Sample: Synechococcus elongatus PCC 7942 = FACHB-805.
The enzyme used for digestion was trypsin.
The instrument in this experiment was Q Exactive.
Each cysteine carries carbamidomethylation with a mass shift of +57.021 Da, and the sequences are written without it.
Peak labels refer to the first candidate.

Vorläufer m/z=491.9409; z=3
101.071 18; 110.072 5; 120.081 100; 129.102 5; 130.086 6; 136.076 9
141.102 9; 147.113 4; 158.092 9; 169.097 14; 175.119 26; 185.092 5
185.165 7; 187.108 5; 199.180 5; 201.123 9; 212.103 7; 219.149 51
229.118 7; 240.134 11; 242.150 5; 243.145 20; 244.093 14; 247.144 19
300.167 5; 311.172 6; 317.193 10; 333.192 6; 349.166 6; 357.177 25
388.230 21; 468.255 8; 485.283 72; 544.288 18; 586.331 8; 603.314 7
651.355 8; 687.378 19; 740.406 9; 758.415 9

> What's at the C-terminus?
Arginine, R.

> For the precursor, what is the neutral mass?
By the relation M = (m/z − 1.00728) × 3, M is 1472.801 Da.

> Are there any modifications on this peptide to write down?
Negative.

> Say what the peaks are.
175.119: y1 +R; 317.193: y3 +AA; 388.230: y4 +A; 485.283: y5 +P; 243.145: y5(2+); 586.331: y6 +T; 687.378: y7 +T; 758.415: y8 +A; 247.144: b2 +FV; 603.314: b5 +LDQ; 158.092: y1-NH3; 300.167: y3-NH3; 468.255: y5-NH3; 740.406: y8-H2O; 219.149: a2; 141.102: internal PA-CO; 169.097: internal PA; 201.123: internal LD-CO; 229.118: internal LD; 240.134: internal PAA; 242.150: internal QL; 244.093: internal DQ; 311.172: internal PAAA; 357.177: internal LDQ; 101.071: imm(Q); 120.081: imm(F)

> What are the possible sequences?
FVLDQLATTPAAAR
Assignment confidence: 0.99

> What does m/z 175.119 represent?
m/z 175.119 represents y1, namely the last residue (R), charge 1+.

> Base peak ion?
m/z 120.081 is identified as imm(F), representing the immonium ion of phenylalanine.

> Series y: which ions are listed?
y1, y3, y4, y5, y6, y7 and y8.